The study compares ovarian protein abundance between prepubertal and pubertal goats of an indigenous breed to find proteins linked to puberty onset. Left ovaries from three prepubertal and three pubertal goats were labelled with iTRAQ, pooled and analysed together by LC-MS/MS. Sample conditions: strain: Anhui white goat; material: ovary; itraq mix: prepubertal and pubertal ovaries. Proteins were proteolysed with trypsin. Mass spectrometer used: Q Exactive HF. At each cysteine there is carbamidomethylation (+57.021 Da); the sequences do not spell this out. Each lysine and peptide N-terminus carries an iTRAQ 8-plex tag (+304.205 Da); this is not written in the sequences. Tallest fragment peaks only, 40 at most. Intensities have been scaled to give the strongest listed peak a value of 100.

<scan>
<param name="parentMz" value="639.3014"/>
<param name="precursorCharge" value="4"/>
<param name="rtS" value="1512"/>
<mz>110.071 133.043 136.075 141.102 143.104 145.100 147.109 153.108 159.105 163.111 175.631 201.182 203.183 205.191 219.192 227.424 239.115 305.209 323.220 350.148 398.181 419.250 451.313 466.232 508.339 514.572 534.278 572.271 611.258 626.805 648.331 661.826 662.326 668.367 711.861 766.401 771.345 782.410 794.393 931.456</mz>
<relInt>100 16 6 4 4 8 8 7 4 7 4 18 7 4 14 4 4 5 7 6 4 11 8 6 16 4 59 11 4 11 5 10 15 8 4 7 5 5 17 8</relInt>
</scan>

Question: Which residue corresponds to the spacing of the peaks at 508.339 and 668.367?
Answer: The residue mass of cysteine (C) with carbamidomethylation is 160.031, which matches the gap of 160.028.

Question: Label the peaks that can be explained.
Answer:
451.313: y1
508.339: y2
668.367: y3
782.410: y4
419.250: b1
534.278: b2
794.393: b4
931.456: b5
466.232: b5^2+
572.271: b7^2+
771.345: b10^2+
514.572: b10^3+
766.401: a4
398.181: int(PYH)
611.258: int(PDHFN)
110.071: imm H
133.043: imm C(cam)
136.075: imm Y
305.209: intact tag

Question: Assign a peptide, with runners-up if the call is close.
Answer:
1) NDPYHPDHFNCANCGK, confident, 99%